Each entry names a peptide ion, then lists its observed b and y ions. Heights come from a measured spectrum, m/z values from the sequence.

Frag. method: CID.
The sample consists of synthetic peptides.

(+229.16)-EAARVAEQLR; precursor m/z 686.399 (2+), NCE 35
<peaks>
288.203;42 (y2)
358.208;42 (y6^2+)
359.213;167 (b1)
378.732;21 (b5^2+)
416.262;521 (y3)
430.250;62 (b2)
471.778;21 (y8^2+)
478.772;125 (b7^2+)
501.287;62 (b3)
507.296;1000 (y9^2+)
542.801;188 (b8^2+)
545.304;42 (y4)
599.343;375 (b9^2+)
616.341;188 (y5)
657.388;646 (b4)
715.410;271 (y6)
756.457;42 (b5)
827.494;83 (b6)
942.548;42 (y8)
956.536;688 (b7)
1013.585;104 (y9)
1084.595;83 (b8)
1197.679;438 (b9)
</peaks>

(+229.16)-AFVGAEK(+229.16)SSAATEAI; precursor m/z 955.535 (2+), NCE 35
<peaks>
301.207;40 (b1)
448.276;70 (b2)
547.344;70 (b3)
581.355;50 (b7^2+)
604.366;30 (b4)
618.338;10 (y10^2+)
624.871;50 (b8^2+)
662.336;10 (y7)
668.387;70 (b9^2+)
675.403;50 (b5)
682.367;40 (y12^2+)
703.906;90 (b10^2+)
731.901;20 (y13^2+)
739.424;30 (b11^2+)
749.368;20 (y8)
789.948;20 (b12^2+)
804.445;150 (b6)
805.435;90 (y14^2+)
854.470;1000 (b13^2+)
1106.625;60 (y9)
1161.703;60 (b7)
1235.668;20 (y10)
1248.735;20 (b8)
1306.705;20 (y11)
1363.727;70 (y12)
1406.804;20 (b10)
1462.795;30 (y13)
1609.864;30 (y14)
</peaks>

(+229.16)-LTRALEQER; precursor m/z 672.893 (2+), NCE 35
<peaks>
343.254;88 (b1)
432.220;706 (y3)
444.302;88 (b2)
457.287;147 (b6^2+)
501.770;88 (y8^2+)
521.316;88 (b7^2+)
561.263;59 (y4)
585.838;529 (b8^2+)
600.403;118 (b3)
745.384;206 (y6)
784.524;88 (b5)
913.567;794 (b6)
1002.533;29 (y8)
1041.625;59 (b7)
1170.668;1000 (b8)
</peaks>

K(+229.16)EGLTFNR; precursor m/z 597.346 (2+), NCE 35
<peaks>
175.119;20 (y1)
289.162;10 (y2)
379.734;40 (b5^2+)
418.717;40 (y7^2+)
436.230;40 (y3)
453.268;20 (b6^2+)
487.308;330 (b2)
510.290;20 (b7^2+)
537.278;60 (y4)
544.329;1000 (b3)
650.362;20 (y5)
657.413;110 (b4)
707.383;310 (y6)
758.461;130 (b5)
905.529;100 (b6)
1019.572;160 (b7)
</peaks>

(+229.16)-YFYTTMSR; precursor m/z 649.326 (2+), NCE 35
<peaks>
262.151;10 (y2)
393.191;350 (y3)
494.239;70 (y4)
540.302;250 (b2)
595.287;130 (y5)
703.365;250 (b3)
758.350;280 (y6)
804.413;210 (b4)
905.419;1000 (y7)
1036.501;190 (b6)
1123.533;240 (b7)
</peaks>

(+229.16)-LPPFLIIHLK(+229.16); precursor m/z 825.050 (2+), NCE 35
<peaks>
343.254;230 (b1)
376.276;140 (y1)
426.797;20 (y5^2+)
440.307;20 (b2)
489.360;110 (y2)
556.873;20 (y7^2+)
580.873;10 (b8^2+)
605.400;50 (y8^2+)
626.419;200 (y3)
637.415;10 (b9^2+)
653.926;1000 (y9^2+)
684.428;30 (b4)
739.503;150 (y4)
797.512;80 (b5)
852.587;70 (y5)
910.596;60 (b6)
965.671;40 (y6)
1023.680;70 (b7)
1112.739;20 (y7)
1160.739;60 (b8)
1209.792;50 (y8)
1273.823;50 (b9)
1306.845;720 (y9)
</peaks>

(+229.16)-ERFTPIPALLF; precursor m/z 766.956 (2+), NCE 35
<peaks>
487.287;60 (b6^2+)
535.813;90 (b7^2+)
560.344;90 (y5)
571.332;470 (b8^2+)
627.874;1000 (b9^2+)
662.382;40 (b3)
684.416;850 (b10^2+)
973.567;440 (b6)
1141.657;110 (b8)
1174.698;10 (y10)
1254.741;140 (b9)
</peaks>

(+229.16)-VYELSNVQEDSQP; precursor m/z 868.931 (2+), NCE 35
<peaks>
329.239;53 (b1)
331.161;27 (y3)
446.188;13 (y4)
492.302;53 (b2)
575.231;27 (y5)
621.345;147 (b3)
703.289;320 (y6)
734.429;373 (b4)
802.358;786 (y7)
821.461;200 (b5)
916.401;13 (y8)
935.504;213 (b6)
1003.433;27 (y9)
1034.572;1000 (b7)
1162.631;413 (b8)
1291.673;187 (b9)
1406.700;53 (b10)
1408.623;13 (y12)
1493.732;53 (b11)
1621.791;27 (b12)
</peaks>

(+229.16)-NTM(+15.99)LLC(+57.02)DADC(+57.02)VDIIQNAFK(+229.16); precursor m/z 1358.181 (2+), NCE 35
<peaks>
445.261;59 (b2)
523.344;265 (y2)
592.296;88 (b3)
594.381;206 (y3)
705.380;177 (b4)
708.424;294 (y4)
818.464;323 (b5)
836.483;441 (y5)
949.567;559 (y6)
978.495;118 (b6)
1062.651;1000 (y7)
1093.522;676 (b7)
1164.559;118 (b8)
1177.678;412 (y8)
1276.746;206 (y9)
1279.586;618 (b9)
1436.777;912 (y10)
1439.617;88 (b10)
1538.685;118 (b11)
1551.804;147 (y11)
1622.841;853 (y12)
1653.712;323 (b12)
1737.868;206 (y13)
1766.796;177 (b13)
1879.880;177 (b14)
1897.899;235 (y14)
</peaks>

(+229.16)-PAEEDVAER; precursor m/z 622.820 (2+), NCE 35
<peaks>
175.119;20 (y1)
304.162;10 (y2)
375.199;30 (y3)
398.260;60 (b2)
459.712;10 (y8^2+)
474.267;800 (y4)
527.303;160 (b3)
589.294;150 (y5)
656.345;120 (b4)
718.337;110 (y6)
771.372;1000 (b5)
847.379;60 (y7)
870.441;170 (b6)
918.416;40 (y8)
941.478;140 (b7)
1070.520;340 (b8)
</peaks>

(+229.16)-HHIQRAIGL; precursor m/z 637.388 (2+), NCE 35
<peaks>
367.229;364 (b1)
373.245;65 (y4)
451.270;312 (b5^2+)
454.277;52 (y8^2+)
486.788;416 (b6^2+)
504.288;260 (b2)
529.346;428 (y5)
543.330;1000 (b7^2+)
571.841;273 (b8^2+)
617.372;260 (b3)
657.404;208 (y6)
745.431;117 (b4)
770.488;351 (y7)
901.532;13 (b5)
907.547;883 (y8)
972.569;13 (b6)
</peaks>

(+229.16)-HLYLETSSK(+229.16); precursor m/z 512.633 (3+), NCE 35
<peaks>
275.674;34 (y3^2+)
322.192;153 (b3^2+)
326.197;102 (y4^2+)
367.229;34 (b1)
376.276;491 (y1)
378.734;271 (b4^2+)
390.719;51 (y5^2+)
443.255;678 (b5^2+)
447.261;51 (y6^2+)
463.308;813 (y2)
480.313;153 (b2)
493.779;1000 (b6^2+)
528.792;491 (y7^2+)
537.295;339 (b7^2+)
550.340;610 (y3)
580.811;153 (b8^2+)
643.377;356 (b3)
651.387;373 (y4)
756.461;237 (b4)
780.430;85 (y5)
885.503;237 (b5)
</peaks>

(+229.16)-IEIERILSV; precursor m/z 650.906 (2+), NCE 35
<peaks>
343.254;353 (b1)
435.766;765 (b5^2+)
472.297;706 (b2)
492.308;294 (b6^2+)
548.850;882 (b7^2+)
585.381;353 (b3)
587.388;529 (y5)
592.366;1000 (b8^2+)
714.424;471 (b4)
716.430;177 (y6)
829.514;588 (y7)
958.557;765 (y8)
1096.693;59 (b7)
</peaks>